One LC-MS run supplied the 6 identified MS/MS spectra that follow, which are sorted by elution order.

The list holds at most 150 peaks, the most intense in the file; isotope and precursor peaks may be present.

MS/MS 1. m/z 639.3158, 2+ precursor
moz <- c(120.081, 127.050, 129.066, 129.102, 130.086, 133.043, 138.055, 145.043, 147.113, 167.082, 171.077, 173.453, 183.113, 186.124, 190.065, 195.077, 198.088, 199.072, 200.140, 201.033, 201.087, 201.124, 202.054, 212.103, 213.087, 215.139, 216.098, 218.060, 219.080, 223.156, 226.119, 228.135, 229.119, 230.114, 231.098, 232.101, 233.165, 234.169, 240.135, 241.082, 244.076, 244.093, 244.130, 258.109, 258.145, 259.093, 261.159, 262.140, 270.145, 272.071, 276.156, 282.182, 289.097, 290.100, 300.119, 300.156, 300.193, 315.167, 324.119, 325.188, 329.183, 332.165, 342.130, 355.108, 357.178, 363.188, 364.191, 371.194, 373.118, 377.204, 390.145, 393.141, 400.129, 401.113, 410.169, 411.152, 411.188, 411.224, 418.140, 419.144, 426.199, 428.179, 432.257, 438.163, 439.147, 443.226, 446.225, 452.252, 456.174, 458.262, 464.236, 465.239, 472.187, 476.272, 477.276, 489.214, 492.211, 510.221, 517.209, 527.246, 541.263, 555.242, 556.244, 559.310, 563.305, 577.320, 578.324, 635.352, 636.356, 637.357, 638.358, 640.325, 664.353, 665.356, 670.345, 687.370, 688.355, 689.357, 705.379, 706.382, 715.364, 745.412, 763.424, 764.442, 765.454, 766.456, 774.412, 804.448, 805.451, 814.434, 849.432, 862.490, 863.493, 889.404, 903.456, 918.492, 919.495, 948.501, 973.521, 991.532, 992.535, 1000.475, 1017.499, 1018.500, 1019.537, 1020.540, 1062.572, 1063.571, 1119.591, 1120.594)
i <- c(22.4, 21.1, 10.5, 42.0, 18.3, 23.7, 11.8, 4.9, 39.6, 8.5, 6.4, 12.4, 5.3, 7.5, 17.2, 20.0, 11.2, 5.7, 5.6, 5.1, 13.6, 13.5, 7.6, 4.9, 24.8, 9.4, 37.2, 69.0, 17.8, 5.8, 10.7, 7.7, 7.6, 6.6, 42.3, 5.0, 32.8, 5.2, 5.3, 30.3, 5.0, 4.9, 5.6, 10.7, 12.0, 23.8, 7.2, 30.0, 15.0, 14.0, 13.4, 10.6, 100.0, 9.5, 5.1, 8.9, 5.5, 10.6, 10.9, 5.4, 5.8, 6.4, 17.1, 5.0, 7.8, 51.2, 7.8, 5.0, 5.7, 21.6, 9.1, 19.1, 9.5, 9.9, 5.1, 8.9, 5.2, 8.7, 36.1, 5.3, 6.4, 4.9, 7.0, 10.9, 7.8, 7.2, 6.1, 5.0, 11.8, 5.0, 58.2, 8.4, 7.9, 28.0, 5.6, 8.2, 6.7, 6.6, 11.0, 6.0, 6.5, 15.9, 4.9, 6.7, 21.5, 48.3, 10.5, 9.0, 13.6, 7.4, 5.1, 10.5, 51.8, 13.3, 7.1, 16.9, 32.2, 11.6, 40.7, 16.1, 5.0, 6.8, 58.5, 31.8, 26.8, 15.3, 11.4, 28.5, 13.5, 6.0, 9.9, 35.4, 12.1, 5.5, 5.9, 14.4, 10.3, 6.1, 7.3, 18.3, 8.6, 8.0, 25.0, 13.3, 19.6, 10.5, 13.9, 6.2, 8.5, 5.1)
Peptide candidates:
1. EETNVQTLTDK 99%
Species: Fusobacterium nucleatum
Annotation:
y1-H2O: 129.102
y1-NH3: 130.086
y1: 147.113
a2: 231.098
a2 isotope: 232.101
b2-H2O: 241.082
y2-H2O: 244.130
b2: 259.093
y2: 262.140
TNV internal: 315.167
VQT internal: 329.183
b3-H2O: 342.130
y3: 363.188
y3 isotope: 364.191
TNVQ internal: 443.226
b4-H2O: 456.174
y4-H2O: 458.262
y4: 476.272
y4 isotope: 477.276
b5-H2O: 555.242
b5-H2O isotope: 556.244
y5-H2O: 559.310
y5: 577.320
y5 isotope: 578.324
y6-H2O: 687.370
y6-NH3: 688.355
y6-NH3 isotope: 689.357
y6: 705.379
y6 isotope: 706.382
y7: 804.448
y7 isotope: 805.451
y8: 918.492
y8 isotope: 919.495
y9: 1019.537
y9 isotope: 1020.540
Likely also present: C(cam)GAEVVTVSTEK (2+, m/z 640.31): b2 218.060, y2 276.156, b3 289.097, y3 377.204, b4 418.140, y4 464.236, b5 517.209, y5 563.305, y6 664.353, y7 763.424, y8 862.490, y9 991.532, y10 1062.572, y11 1119.591

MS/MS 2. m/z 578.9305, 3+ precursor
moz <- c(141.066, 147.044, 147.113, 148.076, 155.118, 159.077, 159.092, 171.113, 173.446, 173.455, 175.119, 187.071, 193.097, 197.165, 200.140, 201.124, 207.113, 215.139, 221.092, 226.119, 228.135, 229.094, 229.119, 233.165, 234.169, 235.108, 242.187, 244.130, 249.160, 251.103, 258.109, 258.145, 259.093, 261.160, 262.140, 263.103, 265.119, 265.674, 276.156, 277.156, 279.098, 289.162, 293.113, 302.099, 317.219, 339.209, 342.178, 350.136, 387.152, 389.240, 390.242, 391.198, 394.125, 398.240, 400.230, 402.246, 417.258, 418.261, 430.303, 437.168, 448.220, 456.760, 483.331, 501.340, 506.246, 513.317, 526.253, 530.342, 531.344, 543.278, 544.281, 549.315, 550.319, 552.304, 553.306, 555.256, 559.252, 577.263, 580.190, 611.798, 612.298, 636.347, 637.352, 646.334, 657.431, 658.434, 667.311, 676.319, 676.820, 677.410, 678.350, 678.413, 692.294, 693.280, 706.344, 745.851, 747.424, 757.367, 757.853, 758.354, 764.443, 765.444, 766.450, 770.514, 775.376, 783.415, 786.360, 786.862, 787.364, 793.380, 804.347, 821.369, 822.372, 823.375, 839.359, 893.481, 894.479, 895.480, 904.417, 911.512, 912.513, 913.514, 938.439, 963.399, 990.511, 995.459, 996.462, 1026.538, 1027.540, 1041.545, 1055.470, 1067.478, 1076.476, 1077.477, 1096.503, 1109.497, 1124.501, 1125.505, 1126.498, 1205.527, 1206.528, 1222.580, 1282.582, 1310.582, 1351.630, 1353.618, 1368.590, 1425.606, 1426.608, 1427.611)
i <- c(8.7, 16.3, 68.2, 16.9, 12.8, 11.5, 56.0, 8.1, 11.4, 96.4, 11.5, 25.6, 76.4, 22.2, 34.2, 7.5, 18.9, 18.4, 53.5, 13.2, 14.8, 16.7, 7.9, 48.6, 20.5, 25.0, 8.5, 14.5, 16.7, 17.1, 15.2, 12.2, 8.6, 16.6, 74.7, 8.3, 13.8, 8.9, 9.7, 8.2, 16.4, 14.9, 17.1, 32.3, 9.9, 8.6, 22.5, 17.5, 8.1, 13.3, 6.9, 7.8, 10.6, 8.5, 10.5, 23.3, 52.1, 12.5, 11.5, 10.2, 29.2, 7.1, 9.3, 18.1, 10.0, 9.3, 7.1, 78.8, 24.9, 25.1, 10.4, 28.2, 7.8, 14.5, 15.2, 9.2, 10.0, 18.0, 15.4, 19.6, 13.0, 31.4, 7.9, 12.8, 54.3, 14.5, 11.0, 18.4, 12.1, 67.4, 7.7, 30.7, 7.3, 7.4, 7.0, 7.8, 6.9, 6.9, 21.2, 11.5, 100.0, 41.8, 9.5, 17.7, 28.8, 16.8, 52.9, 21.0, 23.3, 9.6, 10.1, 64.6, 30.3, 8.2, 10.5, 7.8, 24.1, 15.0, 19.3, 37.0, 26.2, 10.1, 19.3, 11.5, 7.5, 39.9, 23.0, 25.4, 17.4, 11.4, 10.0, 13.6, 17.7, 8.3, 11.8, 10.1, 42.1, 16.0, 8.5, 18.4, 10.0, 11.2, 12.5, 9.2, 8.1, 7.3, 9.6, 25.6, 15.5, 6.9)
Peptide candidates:
1. YGYEINRFDEWDK 99%
Species: Fusobacterium nucleatum
Annotation:
y1: 147.113
imm W: 159.092
a2: 193.097
b2: 221.092
y2-H2O: 244.130
y2: 262.140
GYE internal: 350.136
y3: 448.220
y8^2+: 555.256
y4-H2O: 559.252
y4: 577.263
y9^2+: 611.798
y9^2+ isotope: 612.298
y10-H2O^2+: 667.311
y10^2+: 676.319
y10^2+ isotope: 676.820
y5: 692.294
y11^2+: 757.853
y11^2+ isotope: 758.354
y12^2+: 786.360
y12^2+ isotope: 786.862
y12^2+ 2nd isotope: 787.364
y6: 839.359
y7: 995.459
y7 isotope: 996.462
y8: 1109.497
y9: 1222.580
y10: 1351.630
Likely also present: KIGEDYDFSFLNRK (3+, m/z 577.96): b2 242.187, y3 417.258, y4 530.342, b5 543.278, y5 677.410, b6 706.344, y6 764.443, b7 821.369, y7 911.512, y8 1026.538, b9 1055.470

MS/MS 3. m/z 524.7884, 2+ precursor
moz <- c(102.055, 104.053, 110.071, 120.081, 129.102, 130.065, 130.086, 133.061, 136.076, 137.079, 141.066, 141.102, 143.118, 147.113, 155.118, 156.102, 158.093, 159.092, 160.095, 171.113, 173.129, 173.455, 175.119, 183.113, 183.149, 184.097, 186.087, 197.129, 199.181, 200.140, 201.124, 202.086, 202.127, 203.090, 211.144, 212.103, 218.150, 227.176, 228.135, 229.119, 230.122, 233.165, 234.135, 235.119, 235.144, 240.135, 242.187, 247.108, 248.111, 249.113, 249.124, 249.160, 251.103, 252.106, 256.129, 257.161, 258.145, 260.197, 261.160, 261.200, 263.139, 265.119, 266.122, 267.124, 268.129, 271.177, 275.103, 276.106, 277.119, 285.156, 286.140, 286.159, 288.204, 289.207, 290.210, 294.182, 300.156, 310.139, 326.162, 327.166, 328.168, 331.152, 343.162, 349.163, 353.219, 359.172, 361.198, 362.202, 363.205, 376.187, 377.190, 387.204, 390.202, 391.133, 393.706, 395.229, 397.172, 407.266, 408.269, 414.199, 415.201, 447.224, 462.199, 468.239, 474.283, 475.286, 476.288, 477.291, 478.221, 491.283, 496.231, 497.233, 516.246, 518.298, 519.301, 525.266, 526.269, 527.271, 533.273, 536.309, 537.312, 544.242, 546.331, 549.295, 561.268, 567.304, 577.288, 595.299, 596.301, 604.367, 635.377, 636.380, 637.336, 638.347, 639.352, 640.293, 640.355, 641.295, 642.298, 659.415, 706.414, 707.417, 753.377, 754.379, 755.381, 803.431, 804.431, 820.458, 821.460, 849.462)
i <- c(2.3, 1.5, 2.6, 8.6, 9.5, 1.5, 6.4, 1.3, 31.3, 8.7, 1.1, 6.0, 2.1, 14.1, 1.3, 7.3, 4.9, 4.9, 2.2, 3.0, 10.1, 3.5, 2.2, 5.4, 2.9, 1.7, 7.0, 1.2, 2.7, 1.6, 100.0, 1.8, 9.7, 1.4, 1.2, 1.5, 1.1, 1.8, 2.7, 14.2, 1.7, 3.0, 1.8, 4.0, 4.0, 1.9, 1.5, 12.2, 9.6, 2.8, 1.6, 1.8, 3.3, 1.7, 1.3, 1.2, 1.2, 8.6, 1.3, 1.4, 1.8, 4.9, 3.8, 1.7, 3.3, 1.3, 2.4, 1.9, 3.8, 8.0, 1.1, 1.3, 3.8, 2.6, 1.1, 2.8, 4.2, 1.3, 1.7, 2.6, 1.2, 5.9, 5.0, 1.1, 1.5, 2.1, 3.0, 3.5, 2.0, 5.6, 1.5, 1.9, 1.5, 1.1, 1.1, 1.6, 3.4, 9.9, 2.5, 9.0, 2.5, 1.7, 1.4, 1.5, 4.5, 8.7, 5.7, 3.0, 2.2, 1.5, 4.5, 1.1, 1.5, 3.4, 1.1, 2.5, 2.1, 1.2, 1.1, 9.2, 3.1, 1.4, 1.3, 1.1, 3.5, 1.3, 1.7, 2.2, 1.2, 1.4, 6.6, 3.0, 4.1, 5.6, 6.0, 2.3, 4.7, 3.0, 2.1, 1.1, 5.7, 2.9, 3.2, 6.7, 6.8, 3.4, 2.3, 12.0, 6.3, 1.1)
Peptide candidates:
1. DINAVEFLK 99%
Species: Fusobacterium nucleatum
Annotation:
imm E: 102.055
imm F: 120.081
y1-H2O: 129.102
y1-NH3: 130.086
AV-CO internal: 143.118
y1: 147.113
NA-CO internal: 158.093
AV internal: 171.113
NA internal: 186.087
IN-CO internal: 200.140
a2: 201.124
a2 isotope: 202.127
IN internal: 228.135
b2: 229.119
b2 isotope: 230.122
FL-CO internal: 233.165
y2-H2O: 242.187
EF-CO internal: 249.124
y2: 260.197
FL internal: 261.160
y2 isotope: 261.200
EF internal: 277.119
NAV internal: 285.156
NAV internal isotope: 286.159
AVE internal: 300.156
b3: 343.162
VEF internal: 376.187
VEF internal isotope: 377.190
EFL internal: 390.202
b4-NH3: 397.172
y3: 407.266
y3 isotope: 408.269
b4: 414.199
b4 isotope: 415.201
AVEF internal: 447.224
y4-H2O: 518.298
y4-H2O isotope: 519.301
y4: 536.309
y4 isotope: 537.312
y5: 635.377
y5 isotope: 636.380
y6: 706.414
y6 isotope: 707.417
y7-NH3: 803.431
y7-NH3 isotope: 804.431
y7: 820.458
y7 isotope: 821.460

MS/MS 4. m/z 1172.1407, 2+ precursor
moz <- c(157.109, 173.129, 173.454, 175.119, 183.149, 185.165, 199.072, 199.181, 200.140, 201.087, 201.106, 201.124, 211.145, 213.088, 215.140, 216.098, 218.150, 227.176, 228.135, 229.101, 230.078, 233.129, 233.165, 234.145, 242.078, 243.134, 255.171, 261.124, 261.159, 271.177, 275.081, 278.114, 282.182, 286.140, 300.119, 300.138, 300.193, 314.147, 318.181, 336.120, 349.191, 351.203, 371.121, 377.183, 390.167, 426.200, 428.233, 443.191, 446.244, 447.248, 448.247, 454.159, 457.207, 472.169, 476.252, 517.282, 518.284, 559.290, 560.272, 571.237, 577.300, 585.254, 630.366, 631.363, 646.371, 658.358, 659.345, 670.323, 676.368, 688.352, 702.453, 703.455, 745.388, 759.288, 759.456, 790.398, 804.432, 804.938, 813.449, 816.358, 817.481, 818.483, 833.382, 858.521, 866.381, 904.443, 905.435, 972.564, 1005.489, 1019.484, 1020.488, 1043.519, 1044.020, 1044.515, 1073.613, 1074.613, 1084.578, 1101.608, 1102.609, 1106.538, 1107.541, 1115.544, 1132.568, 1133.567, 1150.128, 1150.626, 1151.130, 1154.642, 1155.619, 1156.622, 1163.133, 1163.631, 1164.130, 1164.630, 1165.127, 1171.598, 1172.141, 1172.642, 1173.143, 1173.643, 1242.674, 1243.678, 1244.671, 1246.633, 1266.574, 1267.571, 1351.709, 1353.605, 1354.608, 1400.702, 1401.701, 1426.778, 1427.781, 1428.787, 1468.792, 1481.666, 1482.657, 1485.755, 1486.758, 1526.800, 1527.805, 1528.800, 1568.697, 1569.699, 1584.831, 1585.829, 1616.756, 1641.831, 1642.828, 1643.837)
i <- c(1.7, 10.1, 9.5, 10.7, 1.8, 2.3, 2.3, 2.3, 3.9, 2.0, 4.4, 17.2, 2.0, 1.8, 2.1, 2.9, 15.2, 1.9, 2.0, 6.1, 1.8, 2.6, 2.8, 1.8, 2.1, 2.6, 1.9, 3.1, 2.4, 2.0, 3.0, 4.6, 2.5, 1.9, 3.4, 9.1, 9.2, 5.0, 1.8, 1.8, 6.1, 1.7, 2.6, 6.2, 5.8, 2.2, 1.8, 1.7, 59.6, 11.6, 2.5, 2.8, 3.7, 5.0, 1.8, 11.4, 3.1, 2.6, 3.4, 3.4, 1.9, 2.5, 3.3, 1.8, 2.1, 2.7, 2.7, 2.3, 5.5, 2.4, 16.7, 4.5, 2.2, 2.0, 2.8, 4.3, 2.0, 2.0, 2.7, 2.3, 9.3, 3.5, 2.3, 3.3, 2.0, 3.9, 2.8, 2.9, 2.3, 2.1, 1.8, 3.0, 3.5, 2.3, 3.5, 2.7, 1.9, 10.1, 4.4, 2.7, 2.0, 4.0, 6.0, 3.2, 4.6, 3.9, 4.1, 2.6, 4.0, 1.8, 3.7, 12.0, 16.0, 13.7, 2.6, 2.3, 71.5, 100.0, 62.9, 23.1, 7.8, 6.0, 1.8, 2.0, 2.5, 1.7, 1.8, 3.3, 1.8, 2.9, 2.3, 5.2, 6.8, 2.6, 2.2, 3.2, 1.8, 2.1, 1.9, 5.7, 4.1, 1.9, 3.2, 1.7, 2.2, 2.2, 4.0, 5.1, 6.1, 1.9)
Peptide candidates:
1. RFQTILVNEPNVDDTISILR 90%
Species: Fusobacterium nucleatum
Annotation:
y1-H2O: 157.109
y1: 175.119
y2-NH3: 271.177
FQT internal: 377.183
PNVD internal: 426.200
b5: 646.371
y6: 702.453
y6 isotope: 703.455
b6: 759.456
y7: 817.481
y7 isotope: 818.483
b7: 858.521
b8: 972.564
a9: 1073.613
a9 isotope: 1074.613
b9-NH3: 1084.578
b9: 1101.608
b9 isotope: 1102.609
parent-H2O^2+: 1163.133
parent-NH3^2+: 1163.631
parent-NH3^2+ isotope: 1164.130
parent-NH3^2+ 2nd isotope: 1164.630
parent-NH3^2+ 3rd isotope: 1165.127
parent^2+: 1172.141
parent^2+ isotope: 1172.642
parent^2+ 2nd isotope: 1173.143
parent^2+ 3rd isotope: 1173.643
y11: 1242.674
y11 isotope: 1243.678
y11 2nd isotope: 1244.671
y13: 1485.755
y13 isotope: 1486.758
b13: 1526.800
b13 isotope: 1527.805
b13 2nd isotope: 1528.800
y14: 1584.831
y14 isotope: 1585.829
b14: 1641.831
b14 isotope: 1642.828
b14 2nd isotope: 1643.837

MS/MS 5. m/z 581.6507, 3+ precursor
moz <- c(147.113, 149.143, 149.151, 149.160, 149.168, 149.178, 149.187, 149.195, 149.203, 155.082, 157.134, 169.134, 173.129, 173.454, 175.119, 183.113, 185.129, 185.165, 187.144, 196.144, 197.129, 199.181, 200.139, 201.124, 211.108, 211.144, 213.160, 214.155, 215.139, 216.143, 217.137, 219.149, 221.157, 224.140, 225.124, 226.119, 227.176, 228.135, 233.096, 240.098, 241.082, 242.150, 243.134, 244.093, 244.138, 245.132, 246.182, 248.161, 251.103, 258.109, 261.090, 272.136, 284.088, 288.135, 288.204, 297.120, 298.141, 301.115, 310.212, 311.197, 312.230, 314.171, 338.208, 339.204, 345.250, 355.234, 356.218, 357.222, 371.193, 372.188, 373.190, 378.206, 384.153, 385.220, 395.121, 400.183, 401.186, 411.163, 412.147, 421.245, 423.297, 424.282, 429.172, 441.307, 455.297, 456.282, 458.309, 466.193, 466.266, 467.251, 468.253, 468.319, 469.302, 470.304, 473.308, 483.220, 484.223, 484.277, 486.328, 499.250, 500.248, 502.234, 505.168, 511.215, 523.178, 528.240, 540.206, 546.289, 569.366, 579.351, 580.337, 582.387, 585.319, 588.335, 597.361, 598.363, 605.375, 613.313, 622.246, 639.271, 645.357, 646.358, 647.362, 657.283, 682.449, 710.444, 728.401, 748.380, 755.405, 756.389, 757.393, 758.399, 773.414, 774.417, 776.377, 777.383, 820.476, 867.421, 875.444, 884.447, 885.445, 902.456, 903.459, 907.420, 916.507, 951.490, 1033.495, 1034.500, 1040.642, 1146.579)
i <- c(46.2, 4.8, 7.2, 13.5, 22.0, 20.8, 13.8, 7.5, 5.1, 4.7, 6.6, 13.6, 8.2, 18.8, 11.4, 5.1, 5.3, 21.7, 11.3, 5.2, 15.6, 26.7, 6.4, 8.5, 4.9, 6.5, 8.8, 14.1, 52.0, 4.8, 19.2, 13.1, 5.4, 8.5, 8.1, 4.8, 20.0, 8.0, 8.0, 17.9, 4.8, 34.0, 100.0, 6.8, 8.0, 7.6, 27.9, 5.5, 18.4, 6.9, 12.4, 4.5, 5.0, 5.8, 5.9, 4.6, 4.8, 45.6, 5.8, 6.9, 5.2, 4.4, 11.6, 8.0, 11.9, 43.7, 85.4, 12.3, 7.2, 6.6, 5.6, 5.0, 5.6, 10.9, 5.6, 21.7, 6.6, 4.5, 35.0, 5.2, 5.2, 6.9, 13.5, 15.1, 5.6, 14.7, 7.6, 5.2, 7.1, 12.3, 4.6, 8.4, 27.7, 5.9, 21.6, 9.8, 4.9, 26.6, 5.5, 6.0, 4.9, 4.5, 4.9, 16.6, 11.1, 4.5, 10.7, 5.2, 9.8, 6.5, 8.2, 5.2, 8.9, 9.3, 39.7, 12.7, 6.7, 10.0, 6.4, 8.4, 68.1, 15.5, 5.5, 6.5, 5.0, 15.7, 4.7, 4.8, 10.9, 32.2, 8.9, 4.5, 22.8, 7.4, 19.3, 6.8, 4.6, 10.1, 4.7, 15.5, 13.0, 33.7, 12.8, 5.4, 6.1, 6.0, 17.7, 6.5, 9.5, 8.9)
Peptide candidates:
1. LELIQLMEQGDQVVK 99%
Annotation:
y1: 147.113
y3^2+: 173.129
LI-CO internal: 199.181
QV-CO internal: 200.139
IQ-CO internal: 214.155
a2: 215.139
a2 isotope: 216.143
LM-CO internal: 217.137
b2-H2O: 225.124
LI internal: 227.176
QV internal: 228.135
ME-CO internal: 233.096
EQ-H2O internal: 240.098
IQ internal: 242.150
b2: 243.134
DQ internal: 244.093
b2 isotope: 244.138
LM internal: 245.132
y2: 246.182
EQ internal: 258.109
ME internal: 261.090
QGD internal: 301.115
b3-H2O: 338.208
y3: 345.250
LIQ internal: 355.234
b3: 356.218
b3 isotope: 357.222
QLM internal: 373.190
y7-H2O^2+: 378.206
GDQV internal: 400.183
GDQV internal isotope: 401.186
QGDQ internal: 429.172
a4: 441.307
y4-H2O: 455.297
y4-NH3: 456.282
LIQL internal: 468.319
b4: 469.302
b4 isotope: 470.304
y4: 473.308
ELIQ internal: 484.277
QLME internal: 502.234
a5: 569.366
b5-H2O: 579.351
y5: 588.335
b5: 597.361
b5 isotope: 598.363
y6: 645.357
y6 isotope: 646.358
y6 2nd isotope: 647.362
a6: 682.449
b6: 710.444
y7-H2O: 755.405
y7-NH3: 756.389
y7-NH3 isotope: 757.393
y7-NH3 2nd isotope: 758.399
y7: 773.414
y7 isotope: 774.417
y8-H2O: 884.447
y8-H2O isotope: 885.445
y8: 902.456
y8 isotope: 903.459
y9: 1033.495
y9 isotope: 1034.500
y10: 1146.579

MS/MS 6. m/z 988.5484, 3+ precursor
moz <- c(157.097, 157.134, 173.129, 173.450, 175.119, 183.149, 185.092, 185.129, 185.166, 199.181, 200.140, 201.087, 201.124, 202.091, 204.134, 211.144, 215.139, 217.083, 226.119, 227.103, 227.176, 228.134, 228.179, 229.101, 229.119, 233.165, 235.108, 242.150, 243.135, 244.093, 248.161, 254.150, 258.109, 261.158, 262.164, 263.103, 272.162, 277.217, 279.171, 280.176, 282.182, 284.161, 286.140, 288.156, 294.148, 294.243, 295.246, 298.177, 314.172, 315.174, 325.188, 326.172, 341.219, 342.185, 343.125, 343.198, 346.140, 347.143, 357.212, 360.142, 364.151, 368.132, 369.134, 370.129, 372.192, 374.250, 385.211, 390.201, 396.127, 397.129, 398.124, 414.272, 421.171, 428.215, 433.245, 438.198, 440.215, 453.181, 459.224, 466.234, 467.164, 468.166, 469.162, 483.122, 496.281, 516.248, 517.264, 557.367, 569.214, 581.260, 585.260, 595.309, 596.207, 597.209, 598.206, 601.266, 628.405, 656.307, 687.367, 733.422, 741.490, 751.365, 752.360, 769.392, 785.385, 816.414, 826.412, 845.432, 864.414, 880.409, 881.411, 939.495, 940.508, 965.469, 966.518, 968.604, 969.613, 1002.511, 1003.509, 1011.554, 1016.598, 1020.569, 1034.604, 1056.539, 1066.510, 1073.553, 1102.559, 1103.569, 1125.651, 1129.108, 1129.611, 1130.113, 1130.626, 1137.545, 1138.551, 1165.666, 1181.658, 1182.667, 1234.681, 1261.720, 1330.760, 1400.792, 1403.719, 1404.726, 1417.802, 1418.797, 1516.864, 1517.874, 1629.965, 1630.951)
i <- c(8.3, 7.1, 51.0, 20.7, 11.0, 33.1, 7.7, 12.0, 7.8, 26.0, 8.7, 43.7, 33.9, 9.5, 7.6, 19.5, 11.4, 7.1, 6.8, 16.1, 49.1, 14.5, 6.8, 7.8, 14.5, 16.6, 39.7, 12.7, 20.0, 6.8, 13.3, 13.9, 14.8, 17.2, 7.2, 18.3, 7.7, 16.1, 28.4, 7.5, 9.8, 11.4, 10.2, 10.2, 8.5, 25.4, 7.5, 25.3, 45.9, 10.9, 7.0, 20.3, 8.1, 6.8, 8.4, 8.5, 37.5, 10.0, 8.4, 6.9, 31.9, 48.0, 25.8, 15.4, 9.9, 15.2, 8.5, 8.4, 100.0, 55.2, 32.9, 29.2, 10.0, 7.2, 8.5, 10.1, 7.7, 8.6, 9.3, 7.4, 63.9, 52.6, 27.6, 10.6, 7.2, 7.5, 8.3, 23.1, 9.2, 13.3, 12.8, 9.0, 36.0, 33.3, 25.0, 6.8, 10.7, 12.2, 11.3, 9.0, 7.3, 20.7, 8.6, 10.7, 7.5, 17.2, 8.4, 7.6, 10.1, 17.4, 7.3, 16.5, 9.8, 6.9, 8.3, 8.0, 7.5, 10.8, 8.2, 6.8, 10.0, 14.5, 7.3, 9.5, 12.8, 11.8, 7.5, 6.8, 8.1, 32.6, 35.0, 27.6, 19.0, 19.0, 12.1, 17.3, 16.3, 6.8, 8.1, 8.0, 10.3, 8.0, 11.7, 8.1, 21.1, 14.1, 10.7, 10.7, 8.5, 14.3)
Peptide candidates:
1. SISPLSMYALASILVSSLNGLINKKDTK 90%
Species: Fusobacterium nucleatum
Annotation:
a2: 173.129
b2: 201.124
y2: 248.161
b3: 288.156
a4: 357.212
b4: 385.211
y6: 733.422
y9: 1016.598
y20-NH3^2+: 1034.604
y22-NH3^2+: 1181.658
y12: 1330.760
y13-NH3: 1400.792
y13: 1417.802
y13 isotope: 1418.797
y14: 1516.864
y14 isotope: 1517.874
y15: 1629.965

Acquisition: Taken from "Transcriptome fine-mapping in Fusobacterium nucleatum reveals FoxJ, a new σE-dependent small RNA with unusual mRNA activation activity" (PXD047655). This one is from Fusobacterium nucleatum subsp. nucleatum ATCC 23726. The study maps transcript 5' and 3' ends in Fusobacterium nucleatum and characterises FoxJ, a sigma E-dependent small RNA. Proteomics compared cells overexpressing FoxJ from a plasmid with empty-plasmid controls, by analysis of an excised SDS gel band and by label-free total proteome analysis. Enzymatic digestion was performed using trypsin. Measured on Orbitrap Fusion (HCD).